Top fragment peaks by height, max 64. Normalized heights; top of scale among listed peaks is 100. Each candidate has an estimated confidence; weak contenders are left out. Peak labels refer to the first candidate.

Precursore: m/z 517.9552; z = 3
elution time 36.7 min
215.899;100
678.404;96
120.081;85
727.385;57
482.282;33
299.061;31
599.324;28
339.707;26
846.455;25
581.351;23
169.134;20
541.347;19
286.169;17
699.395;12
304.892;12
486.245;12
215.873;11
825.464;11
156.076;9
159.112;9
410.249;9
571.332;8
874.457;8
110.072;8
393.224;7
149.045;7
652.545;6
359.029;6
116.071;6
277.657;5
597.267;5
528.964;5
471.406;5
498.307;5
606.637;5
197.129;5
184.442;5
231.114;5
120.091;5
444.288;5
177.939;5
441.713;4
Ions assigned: 110.072 [H immonium]; 120.081 [F immonium]; 156.076 [y1]; 169.134 [internal PV-CO]; 197.129 [internal PV]; 339.707 [y6²⁺]; 410.249 [internal PVGR]; 482.282 [y4]; 486.245 [b5]; 571.332 [a6]; 581.351 [y5]; 599.324 [b6]; 678.404 [y6]; 727.385 [b7]; 825.464 [y7]; 846.455 [a8]; 874.457 [b8]
Proposed sequence: SNRAGLQFPVGRIH [very strong, 99%]
Monoisotopic mass: 1550.8430 Da | Mass error: +0.5 ppm | Observed mass: 1550.844 Da | Order not fixed by the main ion series: S1-G5, G11-I13

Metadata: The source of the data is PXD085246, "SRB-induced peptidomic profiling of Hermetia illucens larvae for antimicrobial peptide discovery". Species sampled: Hermetia illucens. Conditions of this sample: material: whole larvae; time: fifth-instar larvae, 24 h after challenge; treatment: untreated control; extract: 8 M urea lysate, ultrafiltration filtrate (peptides). Enzyme: none (no digestion step). Instrument: Q Exactive HF-X, HCD.